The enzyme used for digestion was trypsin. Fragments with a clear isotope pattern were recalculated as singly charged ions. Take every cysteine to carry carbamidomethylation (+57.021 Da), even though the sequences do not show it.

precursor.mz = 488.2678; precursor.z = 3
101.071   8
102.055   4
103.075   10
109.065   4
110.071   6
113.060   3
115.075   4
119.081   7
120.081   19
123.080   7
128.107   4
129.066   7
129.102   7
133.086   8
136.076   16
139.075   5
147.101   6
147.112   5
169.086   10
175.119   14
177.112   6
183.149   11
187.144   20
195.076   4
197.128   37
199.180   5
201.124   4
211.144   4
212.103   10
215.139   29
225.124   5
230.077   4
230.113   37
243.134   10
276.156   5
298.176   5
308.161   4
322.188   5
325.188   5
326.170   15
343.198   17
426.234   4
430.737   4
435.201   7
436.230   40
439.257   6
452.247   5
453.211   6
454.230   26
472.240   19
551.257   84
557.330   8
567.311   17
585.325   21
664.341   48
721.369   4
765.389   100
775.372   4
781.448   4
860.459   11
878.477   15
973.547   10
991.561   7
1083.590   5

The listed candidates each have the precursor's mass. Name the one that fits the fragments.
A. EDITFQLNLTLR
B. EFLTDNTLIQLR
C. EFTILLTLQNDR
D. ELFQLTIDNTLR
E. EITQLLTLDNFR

E

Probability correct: 0.99
Identified fragments: 101.07 (imm. Q), 102.06 (a1), 120.08 (imm. F), 175.12 (y1), 212.10 (int(TQ-H2O)), 215.14 (a2), 225.12 (b2-H2O), 230.08 (int(DN)), 230.11 (int(TQ)), 243.13 (b2), 322.19 (y2), 325.19 (int(ITQ-H2O)), 326.17 (b3-H2O), 343.20 (int(ITQ)), 430.74 (y7-H2O++), 436.23 (y3), 454.23 (b4-H2O), 472.24 (b4), 551.26 (y4), 557.33 (a5), 567.31 (b5-H2O), 585.33 (b5), 664.34 (y5), 765.39 (y6), 781.45 (b7-H2O), 860.46 (y7-H2O), 878.48 (y7), 973.55 (y8-H2O), 991.56 (y8)